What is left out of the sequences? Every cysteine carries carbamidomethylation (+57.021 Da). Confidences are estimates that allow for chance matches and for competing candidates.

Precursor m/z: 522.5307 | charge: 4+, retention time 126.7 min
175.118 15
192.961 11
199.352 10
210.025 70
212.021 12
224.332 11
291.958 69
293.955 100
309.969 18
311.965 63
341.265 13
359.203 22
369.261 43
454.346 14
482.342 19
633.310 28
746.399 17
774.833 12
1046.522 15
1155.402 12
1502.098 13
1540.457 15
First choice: RLVLCTGQLYHILNACR
Probability: 90%
Mods: only the fixed ones | Molecular formula: C90H151N29O24S2 | Calculated mass: 2086.0928 Da | Bond coverage: 6 of 16 | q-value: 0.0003 | Observed mass: 2086.094 Da
Explained peaks:
mz,ion
175.118,y1
341.265,a3
369.261,b3
454.346,a4
482.342,b4
633.310,y5
746.399,y6
1046.522,y8

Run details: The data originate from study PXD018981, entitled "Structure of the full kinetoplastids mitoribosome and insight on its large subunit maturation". Species listed for the study: Leishmania tarentolae and Trypanosoma cruzi cruzi. enzyme=trypsin. Instrument of acquisition: Q Exactive.